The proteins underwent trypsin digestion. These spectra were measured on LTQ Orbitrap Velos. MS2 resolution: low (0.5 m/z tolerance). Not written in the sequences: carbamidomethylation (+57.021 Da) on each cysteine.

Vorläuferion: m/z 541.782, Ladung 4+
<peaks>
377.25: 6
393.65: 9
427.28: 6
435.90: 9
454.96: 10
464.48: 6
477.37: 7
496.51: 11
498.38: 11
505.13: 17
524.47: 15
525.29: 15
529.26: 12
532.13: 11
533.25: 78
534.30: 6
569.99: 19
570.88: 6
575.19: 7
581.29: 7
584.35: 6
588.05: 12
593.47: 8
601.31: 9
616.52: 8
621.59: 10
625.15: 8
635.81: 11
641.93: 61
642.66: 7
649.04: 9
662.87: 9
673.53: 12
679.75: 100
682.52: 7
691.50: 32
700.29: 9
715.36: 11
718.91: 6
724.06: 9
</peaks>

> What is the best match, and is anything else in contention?
1. KLFQEHGSVFGFSVSHTTR	99%

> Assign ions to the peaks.
y18+++: 679.75
y17+++: 641.93
y13++: 691.50
y10++: 569.99
y9++: 496.51
y12++: 662.87
y6: 700.29
y5: 601.31
y3: 377.25
y5-NH3: 584.35

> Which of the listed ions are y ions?
y3, y5, y6, y9, y10, y12, y13, y17 and y18.

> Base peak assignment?
The peak at m/z 679.75 belongs to y18+++, i.e. the last 18 residues (LFQEHGSVFGFSVSHTTR), charge 3+.